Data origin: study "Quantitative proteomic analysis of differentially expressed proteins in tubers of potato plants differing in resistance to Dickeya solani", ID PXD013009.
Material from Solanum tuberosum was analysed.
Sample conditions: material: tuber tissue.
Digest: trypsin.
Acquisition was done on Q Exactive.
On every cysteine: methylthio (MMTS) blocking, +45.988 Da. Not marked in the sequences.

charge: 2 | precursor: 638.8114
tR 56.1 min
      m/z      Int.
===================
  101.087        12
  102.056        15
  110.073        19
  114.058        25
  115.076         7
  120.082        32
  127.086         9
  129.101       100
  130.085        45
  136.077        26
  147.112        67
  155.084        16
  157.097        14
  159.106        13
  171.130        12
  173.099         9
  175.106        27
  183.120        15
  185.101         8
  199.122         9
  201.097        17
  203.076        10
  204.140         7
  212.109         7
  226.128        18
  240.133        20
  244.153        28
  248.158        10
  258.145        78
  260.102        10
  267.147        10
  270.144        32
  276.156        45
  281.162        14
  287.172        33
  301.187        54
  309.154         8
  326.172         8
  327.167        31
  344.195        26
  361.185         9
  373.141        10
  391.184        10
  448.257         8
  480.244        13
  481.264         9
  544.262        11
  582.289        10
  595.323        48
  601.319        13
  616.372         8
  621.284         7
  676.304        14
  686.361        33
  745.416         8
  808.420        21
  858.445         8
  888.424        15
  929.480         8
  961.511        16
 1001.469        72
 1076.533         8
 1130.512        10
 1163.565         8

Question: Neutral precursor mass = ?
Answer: 1275.608 Da, the result of (m/z minus 1.00728) times 2.

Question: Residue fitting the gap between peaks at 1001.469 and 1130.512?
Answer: Spacing 129.043 -> glutamate (E), residue mass 129.043.

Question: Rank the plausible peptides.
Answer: (ac)-ASDGFRPLDEK
Posterior probability: 99%
Other candidates: none

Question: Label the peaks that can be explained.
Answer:
102.056  immonium E
120.082  immonium F
129.101  y1-H2O
130.085  y1-NH3
147.112  y1
258.145  y2-H2O
276.156  y2
326.172  internal PLD
373.141  b4
391.184  y3
481.264  y8++
582.289  y10++
601.319  y5
676.304  b6
961.511  y8
1001.469  b9
1076.533  y9
1130.512  b10
1163.565  y10

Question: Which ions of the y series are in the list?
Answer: y1, y2, y3, y5, y8, y9 and y10.

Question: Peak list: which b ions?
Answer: b4, b6, b9 and b10.

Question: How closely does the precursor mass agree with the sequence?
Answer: Computed m/z 638.8120, giving -1.0 ppm error.